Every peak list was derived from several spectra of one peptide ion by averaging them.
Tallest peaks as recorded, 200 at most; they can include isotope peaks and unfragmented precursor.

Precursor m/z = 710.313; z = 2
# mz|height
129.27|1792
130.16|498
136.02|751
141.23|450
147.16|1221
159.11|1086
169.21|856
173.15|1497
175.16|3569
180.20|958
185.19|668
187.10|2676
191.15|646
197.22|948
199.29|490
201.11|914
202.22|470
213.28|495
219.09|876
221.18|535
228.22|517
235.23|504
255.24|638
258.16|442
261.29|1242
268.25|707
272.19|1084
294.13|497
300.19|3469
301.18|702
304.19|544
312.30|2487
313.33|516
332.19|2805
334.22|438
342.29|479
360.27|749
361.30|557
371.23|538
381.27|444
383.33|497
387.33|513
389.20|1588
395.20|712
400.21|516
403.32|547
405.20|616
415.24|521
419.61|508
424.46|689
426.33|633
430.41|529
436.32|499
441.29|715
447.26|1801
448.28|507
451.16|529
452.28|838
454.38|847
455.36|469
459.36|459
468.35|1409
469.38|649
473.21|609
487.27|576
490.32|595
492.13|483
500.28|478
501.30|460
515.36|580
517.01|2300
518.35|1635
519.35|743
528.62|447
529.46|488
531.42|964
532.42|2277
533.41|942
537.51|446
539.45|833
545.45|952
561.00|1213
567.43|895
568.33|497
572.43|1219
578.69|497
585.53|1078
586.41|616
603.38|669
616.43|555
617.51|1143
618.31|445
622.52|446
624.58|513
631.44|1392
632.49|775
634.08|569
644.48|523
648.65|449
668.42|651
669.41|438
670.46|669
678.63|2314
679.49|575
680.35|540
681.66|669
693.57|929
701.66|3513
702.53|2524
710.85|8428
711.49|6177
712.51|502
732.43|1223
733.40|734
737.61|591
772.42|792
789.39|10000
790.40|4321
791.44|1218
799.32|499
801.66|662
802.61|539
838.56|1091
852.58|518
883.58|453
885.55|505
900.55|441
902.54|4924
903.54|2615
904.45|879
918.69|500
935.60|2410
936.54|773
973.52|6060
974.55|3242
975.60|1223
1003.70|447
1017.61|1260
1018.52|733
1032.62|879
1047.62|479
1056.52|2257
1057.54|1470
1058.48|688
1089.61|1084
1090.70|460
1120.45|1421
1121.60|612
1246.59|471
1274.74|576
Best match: DALM[Oxidation]ALGC[Carbamidomethyl]MEHR - 99%
Modified residues: oxidation on M4 and carbamidomethylation on C8
Formula: C56H94N18O19S3
Theoretical neutral mass: 1418.6105 Da
Matched intensity: 38%
Protein match: Ferredoxin-dependent glutamate synthase, chloroplastic (GLSF, P23225)
Matched peaks: a2 159.11, b2-H2O 169.21, y1 175.16, b2 187.10, a3 272.19, b3 300.19, y2 312.30, y3 441.29, b4 447.26, b4 isotope 448.28, a5 490.32, b5-H2O 500.28, b5 518.35, b5 isotope 519.35, y9²⁺ 561.00, y4 572.43, y10²⁺ 617.51, b6 631.44, b7-H2O 670.46, precursor-H2O²⁺ 701.66, y5 732.43, y5 isotope 733.40, y6 789.39, y6 isotope 790.40, y7 902.54, y7 isotope 903.54, y8 973.52, y8 isotope 974.55, y9 1120.45, y9 isotope 1121.60

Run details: The sample was sourced from Zea mays. Precursors were fragmented using HCD. MS2 resolution: low (0.5 m/z tolerance).